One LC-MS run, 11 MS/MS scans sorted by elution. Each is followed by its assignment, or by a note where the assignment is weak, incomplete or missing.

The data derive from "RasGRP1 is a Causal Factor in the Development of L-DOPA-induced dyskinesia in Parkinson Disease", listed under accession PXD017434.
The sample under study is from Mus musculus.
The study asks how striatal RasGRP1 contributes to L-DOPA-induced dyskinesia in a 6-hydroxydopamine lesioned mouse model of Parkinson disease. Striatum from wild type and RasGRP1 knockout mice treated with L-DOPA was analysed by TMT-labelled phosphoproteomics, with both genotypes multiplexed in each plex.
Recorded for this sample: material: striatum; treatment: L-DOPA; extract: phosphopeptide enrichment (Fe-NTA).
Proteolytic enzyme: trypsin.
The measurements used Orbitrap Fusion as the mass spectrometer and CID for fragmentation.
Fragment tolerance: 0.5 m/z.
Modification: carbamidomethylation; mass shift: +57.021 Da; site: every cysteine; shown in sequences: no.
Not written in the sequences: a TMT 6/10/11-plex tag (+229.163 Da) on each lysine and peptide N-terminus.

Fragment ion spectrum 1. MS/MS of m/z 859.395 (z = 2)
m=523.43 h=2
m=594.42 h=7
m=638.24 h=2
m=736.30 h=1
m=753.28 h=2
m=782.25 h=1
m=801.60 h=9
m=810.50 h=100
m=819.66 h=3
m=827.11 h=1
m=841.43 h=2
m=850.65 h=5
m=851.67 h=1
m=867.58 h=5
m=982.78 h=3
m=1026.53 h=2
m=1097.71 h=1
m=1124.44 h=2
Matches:
* SHS[Phospho]DN[Deamidated]GTDAFK (45%)
* something else (55%)
Peak assignments:
594.42	y3+
867.58	y6+
982.78	y7+
1026.53	b8-H3PO4+
1124.44	b8+

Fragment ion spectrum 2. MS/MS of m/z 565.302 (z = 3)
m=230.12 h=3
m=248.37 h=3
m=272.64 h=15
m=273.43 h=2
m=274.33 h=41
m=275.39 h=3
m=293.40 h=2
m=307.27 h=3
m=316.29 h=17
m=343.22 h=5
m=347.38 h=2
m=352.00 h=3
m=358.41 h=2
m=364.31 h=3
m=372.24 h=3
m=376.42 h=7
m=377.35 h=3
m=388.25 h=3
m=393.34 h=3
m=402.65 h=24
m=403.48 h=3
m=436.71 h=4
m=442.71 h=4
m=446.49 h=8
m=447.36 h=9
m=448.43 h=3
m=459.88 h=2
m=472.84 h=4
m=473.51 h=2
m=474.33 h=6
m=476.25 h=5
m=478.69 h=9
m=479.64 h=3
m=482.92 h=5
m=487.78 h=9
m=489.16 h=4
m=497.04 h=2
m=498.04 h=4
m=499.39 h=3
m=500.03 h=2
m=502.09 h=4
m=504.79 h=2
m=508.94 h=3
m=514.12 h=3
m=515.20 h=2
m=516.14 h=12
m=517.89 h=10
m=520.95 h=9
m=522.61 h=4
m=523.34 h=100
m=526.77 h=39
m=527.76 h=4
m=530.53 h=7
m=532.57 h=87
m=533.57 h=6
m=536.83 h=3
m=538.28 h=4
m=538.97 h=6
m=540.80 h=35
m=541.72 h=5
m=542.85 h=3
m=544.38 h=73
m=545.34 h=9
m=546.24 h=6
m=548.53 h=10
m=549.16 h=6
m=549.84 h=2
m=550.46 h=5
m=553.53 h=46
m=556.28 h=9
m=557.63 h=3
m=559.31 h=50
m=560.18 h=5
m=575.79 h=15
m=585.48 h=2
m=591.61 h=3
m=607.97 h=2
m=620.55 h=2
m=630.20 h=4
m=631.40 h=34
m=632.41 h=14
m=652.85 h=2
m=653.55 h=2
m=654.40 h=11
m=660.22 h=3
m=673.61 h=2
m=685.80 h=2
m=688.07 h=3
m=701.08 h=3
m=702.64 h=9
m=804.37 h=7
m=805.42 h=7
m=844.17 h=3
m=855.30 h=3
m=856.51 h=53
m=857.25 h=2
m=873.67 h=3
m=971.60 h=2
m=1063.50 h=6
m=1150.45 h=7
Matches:
* AAPSPAS[Phospho]TASPAK (60%)
* AAPSPAST[Phospho]ASPAK (25%)
* AAPS[Phospho]PASTASPAK (10%)
Localization is not certain.
Peak assignments (top candidate):
272.64	y3++
316.29	y4++
372.24	b2+
402.65	y6++
446.49	b7++
447.36	y2+
448.43	y2+ M+1
487.78	b8-H2O++
520.95	y9-H3PO4++
523.34	b9-H2O++
526.77	b10-H3PO4++
544.38	y3+
545.34	y3+ M+1
556.28	b4+
559.31	precursor-H2O+++
575.79	b10++ or b11-H3PO4++
631.40	y4+
632.41	y4+ M+1
702.64	y5+
1063.50	b9+

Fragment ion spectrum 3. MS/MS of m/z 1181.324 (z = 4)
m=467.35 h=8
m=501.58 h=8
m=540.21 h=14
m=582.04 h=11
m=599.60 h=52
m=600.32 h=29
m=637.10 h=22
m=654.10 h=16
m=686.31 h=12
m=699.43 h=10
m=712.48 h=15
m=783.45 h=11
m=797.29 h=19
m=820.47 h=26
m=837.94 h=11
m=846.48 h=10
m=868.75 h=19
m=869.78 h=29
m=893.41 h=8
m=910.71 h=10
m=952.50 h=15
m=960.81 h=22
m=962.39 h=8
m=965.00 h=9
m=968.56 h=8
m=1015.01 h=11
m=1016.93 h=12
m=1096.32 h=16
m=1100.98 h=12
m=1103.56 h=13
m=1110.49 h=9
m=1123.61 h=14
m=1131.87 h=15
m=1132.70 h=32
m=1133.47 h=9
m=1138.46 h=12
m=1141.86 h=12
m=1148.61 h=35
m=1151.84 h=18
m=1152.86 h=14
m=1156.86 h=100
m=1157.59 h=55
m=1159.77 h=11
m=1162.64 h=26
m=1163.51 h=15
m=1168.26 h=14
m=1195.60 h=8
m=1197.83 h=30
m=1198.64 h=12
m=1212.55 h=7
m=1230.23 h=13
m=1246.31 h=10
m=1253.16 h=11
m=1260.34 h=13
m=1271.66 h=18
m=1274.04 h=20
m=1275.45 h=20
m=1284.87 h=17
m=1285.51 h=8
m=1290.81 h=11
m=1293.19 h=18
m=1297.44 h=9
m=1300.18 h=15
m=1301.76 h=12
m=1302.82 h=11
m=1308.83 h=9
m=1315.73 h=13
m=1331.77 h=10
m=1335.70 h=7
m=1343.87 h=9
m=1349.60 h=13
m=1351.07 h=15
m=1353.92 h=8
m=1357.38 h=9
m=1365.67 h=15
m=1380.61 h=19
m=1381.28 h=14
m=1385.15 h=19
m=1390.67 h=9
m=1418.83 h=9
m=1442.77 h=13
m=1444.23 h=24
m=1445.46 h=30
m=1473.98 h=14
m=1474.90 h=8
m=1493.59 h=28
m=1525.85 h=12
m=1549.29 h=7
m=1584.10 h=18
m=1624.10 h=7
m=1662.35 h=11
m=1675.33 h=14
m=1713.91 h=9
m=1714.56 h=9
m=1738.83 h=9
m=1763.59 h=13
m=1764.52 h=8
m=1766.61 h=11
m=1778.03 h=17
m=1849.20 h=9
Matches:
* LSAGAAPSEES[Phospho]PERPVEPTEEQQQQPPTEDPQFLHQAK with an M+1 precursor (15%)
* LSAGAAPSEESPERPVEPT[Phospho]EEQQQQPPTEDPQFLHQAK with an M+1 precursor (10%)
* LS[Phospho]AGAAPSEESPERPVEPTEEQQQQPPTEDPQFLHQAK with an M+1 precursor (10%)
* LSAGAAPSEES[Phospho]PERPVEPTEEQ[Deamidated]QQQPPTEDPQFLHQAK (5%)
* something else (60%)
Peak assignments (top candidate):
599.60	y8++
712.48	y4+
797.29	b7+ or b14-H3PO4++
820.47	y12++
1123.61	b20-H3PO4++
1138.46	y27+++
1156.86	precursor-H3PO4++++
1197.83	y8+
1198.64	y8+ M+1
1444.23	b25-H3PO4++
1713.91	b30-H3PO4++

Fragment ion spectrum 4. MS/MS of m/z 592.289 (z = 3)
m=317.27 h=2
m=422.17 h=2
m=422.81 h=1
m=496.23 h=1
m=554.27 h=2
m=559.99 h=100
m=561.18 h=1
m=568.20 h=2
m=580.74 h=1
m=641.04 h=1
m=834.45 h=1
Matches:
* SWVYS[Phospho]PLHYSAR (45%)
* S[Phospho]WVYSPLHYSAR (5%)
* something else (50%)
Localization is not certain.
Peak assignments (top candidate):
559.99	precursor-H3PO4+++
834.45	b5-H3PO4+

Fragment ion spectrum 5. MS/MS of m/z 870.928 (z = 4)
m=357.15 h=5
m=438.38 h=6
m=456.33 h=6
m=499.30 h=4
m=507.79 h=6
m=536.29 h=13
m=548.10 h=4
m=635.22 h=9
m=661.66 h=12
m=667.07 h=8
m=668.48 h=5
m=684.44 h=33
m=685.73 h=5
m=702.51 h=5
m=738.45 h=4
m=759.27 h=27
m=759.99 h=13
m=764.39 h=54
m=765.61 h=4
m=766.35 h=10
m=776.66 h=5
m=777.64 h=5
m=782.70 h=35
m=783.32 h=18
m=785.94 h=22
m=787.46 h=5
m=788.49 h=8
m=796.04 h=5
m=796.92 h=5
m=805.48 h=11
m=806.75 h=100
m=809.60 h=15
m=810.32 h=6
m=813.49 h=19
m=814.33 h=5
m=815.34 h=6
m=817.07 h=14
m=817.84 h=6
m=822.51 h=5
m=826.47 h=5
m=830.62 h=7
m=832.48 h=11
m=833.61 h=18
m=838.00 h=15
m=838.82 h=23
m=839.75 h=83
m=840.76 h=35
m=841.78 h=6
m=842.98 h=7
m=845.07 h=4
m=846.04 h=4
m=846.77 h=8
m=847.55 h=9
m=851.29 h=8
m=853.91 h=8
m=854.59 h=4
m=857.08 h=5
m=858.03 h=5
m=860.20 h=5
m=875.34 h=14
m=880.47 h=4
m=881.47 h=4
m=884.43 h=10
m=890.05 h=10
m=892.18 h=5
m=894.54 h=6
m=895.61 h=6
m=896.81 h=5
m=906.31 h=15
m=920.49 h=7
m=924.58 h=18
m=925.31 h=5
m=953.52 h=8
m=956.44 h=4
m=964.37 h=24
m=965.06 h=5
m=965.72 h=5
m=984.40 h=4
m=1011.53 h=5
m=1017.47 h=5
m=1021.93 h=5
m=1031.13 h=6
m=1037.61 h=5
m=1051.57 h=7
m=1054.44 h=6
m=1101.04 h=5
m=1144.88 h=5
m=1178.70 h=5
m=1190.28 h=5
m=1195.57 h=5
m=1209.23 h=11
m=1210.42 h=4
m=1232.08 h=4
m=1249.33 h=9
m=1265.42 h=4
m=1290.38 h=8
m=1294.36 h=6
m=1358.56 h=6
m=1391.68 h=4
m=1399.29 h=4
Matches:
* LGAEEERPGTPELAPAPMQAAAVAEPMPS[Phospho]PR with an M+1 precursor (85%)
* something else (15%)
Mods: phosphorylation on S29; Explained intensity: 14%; Order not fixed by the main ion series: L1-A16, P17-A22, P26-M27, P28-R31
Peak assignments:
438.38	y4-H3PO4+
536.29	y4+
764.39	y6+
817.07	y15++
924.58	b16++
964.37	y8+
1178.70	y12-H3PO4+
1209.23	b22++
1294.36	b24++

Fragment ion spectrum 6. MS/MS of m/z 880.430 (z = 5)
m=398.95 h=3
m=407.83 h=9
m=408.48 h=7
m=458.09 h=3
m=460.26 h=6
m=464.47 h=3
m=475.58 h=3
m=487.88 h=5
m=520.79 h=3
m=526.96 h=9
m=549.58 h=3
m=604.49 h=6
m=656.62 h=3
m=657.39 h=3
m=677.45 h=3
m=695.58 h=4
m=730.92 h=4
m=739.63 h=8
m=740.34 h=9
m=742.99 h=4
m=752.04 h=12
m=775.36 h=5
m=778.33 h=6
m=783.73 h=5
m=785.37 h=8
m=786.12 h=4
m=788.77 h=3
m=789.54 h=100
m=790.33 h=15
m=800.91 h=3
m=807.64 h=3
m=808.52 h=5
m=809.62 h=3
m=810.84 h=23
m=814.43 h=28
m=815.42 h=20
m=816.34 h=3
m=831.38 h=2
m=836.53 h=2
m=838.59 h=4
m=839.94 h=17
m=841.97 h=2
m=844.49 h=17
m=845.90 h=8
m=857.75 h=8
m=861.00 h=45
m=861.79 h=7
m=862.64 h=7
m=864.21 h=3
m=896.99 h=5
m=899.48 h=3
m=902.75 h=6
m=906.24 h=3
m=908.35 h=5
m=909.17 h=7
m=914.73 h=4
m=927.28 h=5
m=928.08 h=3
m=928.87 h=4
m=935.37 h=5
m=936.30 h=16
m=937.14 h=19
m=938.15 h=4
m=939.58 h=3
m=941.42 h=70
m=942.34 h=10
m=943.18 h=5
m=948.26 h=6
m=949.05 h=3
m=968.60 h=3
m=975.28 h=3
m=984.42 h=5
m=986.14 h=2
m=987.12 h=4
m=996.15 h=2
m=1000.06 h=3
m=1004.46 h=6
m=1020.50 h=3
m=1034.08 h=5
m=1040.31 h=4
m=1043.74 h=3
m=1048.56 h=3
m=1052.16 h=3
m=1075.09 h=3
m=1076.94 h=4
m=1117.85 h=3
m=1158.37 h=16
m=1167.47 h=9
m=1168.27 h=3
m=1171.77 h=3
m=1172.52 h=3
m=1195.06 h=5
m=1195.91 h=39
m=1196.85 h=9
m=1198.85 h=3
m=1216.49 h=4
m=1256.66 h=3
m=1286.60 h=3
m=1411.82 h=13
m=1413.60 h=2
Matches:
* EKS[Phospho]PPDQSAVPNT[Phospho]PPST[Phospho]PVKLEEDLPQEPTSR (60%)
* EKS[Phospho]PPDQSAVPNT[Phospho]PPS[Phospho]TPVKLEEDLPQEPTSR (15%)
* EKSPPDQS[Phospho]AVPNT[Phospho]PPST[Phospho]PVKLEEDLPQEPTSR (5%)
* something else (20%)
Localization is not certain.
Peak assignments (top candidate):
407.83	y7++
460.26	y4+
789.54	b10++
810.84	y19+++
814.43	y7+
861.00	precursor-H3PO4^5
941.42	y22+++
1167.47	b17-H3PO4++
1195.91	b25+++ or y30-H3PO4+++
1413.60	y12+

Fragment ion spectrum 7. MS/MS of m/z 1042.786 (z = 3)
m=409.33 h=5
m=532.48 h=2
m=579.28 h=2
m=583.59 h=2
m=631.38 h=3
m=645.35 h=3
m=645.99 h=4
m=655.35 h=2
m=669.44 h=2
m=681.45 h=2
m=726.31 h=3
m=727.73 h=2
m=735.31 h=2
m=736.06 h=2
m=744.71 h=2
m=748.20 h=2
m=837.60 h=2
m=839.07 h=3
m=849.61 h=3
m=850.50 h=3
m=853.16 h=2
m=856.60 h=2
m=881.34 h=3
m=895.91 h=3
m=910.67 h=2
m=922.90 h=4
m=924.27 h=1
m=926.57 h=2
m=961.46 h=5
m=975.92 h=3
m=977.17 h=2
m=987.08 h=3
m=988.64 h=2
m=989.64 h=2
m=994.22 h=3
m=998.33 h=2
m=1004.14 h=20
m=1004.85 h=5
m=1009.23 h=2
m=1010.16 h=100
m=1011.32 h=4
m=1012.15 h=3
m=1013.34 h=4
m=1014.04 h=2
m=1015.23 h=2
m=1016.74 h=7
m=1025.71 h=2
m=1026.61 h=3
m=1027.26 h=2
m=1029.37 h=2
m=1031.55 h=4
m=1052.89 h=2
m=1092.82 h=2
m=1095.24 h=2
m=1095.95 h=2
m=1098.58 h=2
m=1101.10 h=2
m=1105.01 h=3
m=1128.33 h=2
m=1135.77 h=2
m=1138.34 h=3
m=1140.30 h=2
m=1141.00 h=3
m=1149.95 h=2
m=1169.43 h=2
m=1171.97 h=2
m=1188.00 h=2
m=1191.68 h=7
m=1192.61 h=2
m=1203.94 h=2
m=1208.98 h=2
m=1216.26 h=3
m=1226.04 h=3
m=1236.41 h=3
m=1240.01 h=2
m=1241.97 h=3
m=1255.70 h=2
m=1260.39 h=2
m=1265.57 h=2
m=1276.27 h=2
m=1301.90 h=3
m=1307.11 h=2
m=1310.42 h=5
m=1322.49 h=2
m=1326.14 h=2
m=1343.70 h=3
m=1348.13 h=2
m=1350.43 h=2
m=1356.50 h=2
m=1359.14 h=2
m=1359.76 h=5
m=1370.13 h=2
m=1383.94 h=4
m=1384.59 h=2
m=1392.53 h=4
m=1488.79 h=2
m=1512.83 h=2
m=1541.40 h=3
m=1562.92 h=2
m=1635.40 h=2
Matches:
* SEQSSMSIEFGQES[Phospho]PEHSLAMDFSR with an M+1 precursor (55%)
* SEQSSMS[Phospho]IEFGQESPEHSLAMDFSR with an M+1 precursor (10%)
* something else (35%)
Localization is not certain.
Peak assignments (top candidate):
409.33	y3+
655.35	y5+
726.31	y6+
926.57	y8+
1010.16	precursor-H3PO4+++
1031.55	y18-H3PO4++
1310.42	b22-H3PO4++
1359.14	b22++
1383.94	b23-H3PO4++

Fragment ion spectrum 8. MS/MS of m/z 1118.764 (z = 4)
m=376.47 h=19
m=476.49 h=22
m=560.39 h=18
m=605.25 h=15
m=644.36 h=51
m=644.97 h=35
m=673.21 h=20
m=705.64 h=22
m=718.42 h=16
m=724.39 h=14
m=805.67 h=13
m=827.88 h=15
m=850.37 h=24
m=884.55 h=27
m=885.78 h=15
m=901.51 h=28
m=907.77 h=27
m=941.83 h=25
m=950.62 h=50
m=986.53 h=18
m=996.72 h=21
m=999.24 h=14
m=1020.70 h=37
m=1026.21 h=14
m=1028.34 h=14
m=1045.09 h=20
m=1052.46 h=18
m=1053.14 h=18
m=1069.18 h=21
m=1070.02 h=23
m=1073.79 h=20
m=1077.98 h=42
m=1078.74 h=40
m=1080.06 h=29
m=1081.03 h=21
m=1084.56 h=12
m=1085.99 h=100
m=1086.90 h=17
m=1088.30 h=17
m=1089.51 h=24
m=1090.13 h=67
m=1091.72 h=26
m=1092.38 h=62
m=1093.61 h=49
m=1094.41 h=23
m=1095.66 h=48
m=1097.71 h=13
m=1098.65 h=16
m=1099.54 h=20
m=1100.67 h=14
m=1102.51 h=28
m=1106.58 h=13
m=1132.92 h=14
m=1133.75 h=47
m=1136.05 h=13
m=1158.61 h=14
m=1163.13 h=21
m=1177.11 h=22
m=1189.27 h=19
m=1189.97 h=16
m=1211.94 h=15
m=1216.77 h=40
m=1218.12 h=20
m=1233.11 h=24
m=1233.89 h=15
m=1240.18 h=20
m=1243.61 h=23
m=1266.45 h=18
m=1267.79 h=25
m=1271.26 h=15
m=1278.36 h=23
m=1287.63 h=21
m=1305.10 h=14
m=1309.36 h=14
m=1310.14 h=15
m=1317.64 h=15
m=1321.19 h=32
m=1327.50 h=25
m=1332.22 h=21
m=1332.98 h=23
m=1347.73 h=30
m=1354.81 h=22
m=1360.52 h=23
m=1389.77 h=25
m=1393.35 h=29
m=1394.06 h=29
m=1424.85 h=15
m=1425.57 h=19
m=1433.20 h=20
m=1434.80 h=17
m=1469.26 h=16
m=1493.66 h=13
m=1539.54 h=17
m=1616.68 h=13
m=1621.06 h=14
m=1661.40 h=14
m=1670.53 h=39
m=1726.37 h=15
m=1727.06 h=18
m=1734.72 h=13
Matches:
* KSMS[Phospho]EDAGPQESNPSADDFTSESTSDVLNTSLETVTR with an M+1 precursor (50%)
* KS[Phospho]MSEDAGPQESNPSADDFTSESTSDVLNTSLETVTR with an M+1 precursor (25%)
* KSMSEDAGPQES[Phospho]NPSADDFTSESTSDVLNTSLETVTR with an M+1 precursor (10%)
* something else (15%)
Localization is not certain.
Peak assignments (top candidate):
476.49	y4+
605.25	y5+
644.36	b7++
718.42	y6+
805.67	b3+ or y7+
999.24	b14++
1020.70	y9+
1077.98	b16++
1133.75	y10+
1216.77	b6+
1287.63	b7+
1347.73	y12+
1425.57	b22++
1434.80	y13+
1621.06	b27-H3PO4++
1726.37	b28++

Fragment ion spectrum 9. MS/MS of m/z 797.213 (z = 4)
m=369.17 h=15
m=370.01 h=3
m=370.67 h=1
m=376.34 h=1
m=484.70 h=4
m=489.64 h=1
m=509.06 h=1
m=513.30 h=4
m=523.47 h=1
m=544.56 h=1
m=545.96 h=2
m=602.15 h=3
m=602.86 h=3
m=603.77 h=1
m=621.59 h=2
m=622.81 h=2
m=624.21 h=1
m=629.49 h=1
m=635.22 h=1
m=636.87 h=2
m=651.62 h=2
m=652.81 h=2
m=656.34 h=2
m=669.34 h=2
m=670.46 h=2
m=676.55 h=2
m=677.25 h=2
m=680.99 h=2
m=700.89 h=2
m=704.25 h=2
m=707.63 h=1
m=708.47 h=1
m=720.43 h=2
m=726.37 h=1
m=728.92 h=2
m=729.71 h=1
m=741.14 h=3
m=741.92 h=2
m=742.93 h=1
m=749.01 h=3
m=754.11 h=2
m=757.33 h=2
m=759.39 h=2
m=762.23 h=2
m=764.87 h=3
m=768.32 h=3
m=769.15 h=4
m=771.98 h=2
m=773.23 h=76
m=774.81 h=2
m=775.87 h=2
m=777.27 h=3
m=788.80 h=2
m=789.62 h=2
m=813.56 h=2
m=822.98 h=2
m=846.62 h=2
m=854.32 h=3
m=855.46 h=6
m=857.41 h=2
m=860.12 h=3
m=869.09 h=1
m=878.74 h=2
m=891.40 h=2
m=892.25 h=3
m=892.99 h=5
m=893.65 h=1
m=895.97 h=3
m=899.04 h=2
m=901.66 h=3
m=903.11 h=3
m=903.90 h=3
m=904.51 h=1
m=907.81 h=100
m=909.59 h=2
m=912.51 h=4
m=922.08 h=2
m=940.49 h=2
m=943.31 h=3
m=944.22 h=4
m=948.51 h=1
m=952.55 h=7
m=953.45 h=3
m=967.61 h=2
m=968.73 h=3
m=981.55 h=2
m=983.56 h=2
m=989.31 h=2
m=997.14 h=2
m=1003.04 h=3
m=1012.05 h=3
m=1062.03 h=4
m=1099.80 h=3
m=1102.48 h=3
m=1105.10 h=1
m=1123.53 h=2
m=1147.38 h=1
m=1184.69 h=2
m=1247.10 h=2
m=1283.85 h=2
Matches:
* PADLDLIQSTPFKPLALKT[Phospho]PPR (95%)
Mods: phosphorylation on T19; Explained intensity: 7%; Order not fixed by the main ion series: P1-D3, L4-I7, Q8-T19, P20-R22
Peak assignments:
369.17	y3+
370.01	y3+ M+1
513.30	b3+
903.11	y12-H3PO4++
967.61	b7+

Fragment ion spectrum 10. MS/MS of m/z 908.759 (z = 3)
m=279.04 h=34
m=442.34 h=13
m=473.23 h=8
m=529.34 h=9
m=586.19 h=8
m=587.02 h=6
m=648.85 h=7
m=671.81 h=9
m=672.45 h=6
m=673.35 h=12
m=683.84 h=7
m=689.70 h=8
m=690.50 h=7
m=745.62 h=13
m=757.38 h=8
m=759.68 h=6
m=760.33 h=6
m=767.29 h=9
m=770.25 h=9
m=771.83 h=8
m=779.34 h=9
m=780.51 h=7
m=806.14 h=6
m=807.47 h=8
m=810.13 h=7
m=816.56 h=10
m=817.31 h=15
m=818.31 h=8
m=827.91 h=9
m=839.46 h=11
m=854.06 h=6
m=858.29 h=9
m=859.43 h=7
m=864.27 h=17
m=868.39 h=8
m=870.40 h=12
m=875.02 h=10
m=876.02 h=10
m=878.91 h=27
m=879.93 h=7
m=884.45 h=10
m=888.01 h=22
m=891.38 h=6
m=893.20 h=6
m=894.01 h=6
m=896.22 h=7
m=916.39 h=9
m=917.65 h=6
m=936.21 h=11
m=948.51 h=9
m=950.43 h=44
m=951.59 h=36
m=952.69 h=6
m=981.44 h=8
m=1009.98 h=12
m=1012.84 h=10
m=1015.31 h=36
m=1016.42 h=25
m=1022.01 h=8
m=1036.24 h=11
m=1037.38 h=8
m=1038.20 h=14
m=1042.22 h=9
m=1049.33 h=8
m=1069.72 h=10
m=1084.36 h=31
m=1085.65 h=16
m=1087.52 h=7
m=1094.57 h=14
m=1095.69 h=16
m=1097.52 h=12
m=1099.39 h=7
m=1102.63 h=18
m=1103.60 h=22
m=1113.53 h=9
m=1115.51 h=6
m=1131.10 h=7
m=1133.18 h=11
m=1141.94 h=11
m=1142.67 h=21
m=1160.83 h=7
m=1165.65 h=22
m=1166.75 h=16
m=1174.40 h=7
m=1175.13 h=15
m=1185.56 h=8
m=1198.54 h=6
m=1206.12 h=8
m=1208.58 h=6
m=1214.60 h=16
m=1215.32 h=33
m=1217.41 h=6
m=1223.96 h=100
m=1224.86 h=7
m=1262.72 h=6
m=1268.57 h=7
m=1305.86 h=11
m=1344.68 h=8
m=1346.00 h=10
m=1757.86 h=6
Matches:
* LQS[Phospho]TEFSPSGSEAGSPGLQIYPY (80%)
* LQST[Phospho]EFSPSGSEAGSPGLQIYPY (10%)
* something else (10%)
Localization is not certain.
Peak assignments (top candidate):
279.04	y2+
442.34	y3+
767.29	b13-H3PO4++
779.34	y6-NH3+
868.39	b5+
878.91	b15-H2O++
888.01	b15++
916.39	b17-H3PO4++
917.65	b6-H3PO4+
950.43	y8+
1015.31	b6+
1016.42	b6+ M+1
1084.36	b7-H2O+
1085.65	b19++
1094.57	y10+
1102.63	b7+
1133.18	b20-H2O++
1141.94	b20++
1165.65	y11+
1166.75	y11+ M+1
1214.60	b21-H2O++
1223.96	b21++
1268.57	b9-H2O+
1757.86	b15-NH3+

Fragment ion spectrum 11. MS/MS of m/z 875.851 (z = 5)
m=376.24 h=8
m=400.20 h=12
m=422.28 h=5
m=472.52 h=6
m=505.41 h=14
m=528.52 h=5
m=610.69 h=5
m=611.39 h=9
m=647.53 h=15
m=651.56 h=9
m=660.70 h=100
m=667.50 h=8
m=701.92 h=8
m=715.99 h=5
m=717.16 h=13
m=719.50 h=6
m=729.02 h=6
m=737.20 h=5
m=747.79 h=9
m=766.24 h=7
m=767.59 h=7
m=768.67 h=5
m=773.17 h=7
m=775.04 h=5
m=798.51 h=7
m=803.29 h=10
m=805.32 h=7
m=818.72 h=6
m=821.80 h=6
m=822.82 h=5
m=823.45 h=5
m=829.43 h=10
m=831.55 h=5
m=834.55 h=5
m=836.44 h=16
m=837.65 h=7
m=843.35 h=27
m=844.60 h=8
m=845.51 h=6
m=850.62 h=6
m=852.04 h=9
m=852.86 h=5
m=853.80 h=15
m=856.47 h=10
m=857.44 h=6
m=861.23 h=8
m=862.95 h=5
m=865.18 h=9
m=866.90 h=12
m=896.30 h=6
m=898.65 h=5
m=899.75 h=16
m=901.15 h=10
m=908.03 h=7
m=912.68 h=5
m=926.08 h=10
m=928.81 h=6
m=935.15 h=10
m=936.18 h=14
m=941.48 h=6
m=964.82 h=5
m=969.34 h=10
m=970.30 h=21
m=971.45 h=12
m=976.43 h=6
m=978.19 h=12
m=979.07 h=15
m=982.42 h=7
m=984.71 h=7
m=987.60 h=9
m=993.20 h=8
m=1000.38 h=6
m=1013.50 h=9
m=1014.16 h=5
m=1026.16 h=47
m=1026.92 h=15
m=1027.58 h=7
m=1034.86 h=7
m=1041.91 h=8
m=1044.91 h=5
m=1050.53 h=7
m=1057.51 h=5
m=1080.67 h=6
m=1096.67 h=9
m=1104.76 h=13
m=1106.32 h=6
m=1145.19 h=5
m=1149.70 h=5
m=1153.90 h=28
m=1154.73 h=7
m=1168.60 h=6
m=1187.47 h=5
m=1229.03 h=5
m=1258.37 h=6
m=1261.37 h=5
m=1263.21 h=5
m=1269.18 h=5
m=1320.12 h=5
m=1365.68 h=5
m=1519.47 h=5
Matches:
* QCEPVQPVTTWEIASLPSTAVTSETLPGSLS[Phospho]PPVEK with an M+1 precursor (75%)
* QCEPVQPVTTWEIASLPSTAVTSETLPGS[Phospho]LSPPVEK with an M+1 precursor (10%)
* something else (15%)
Localization is not certain.
Peak assignments (top candidate):
376.24	y1+
505.41	y2+
611.39	y10-H3PO4++
647.53	b3+
660.70	y10++
717.16	y11++
798.51	y5+
843.35	b5+
856.47	precursor-H3PO4^5
935.15	b14++
1026.16	b16-H2O++
1050.53	b7-H2O+
1149.70	b8-H2O+
1153.90	y20++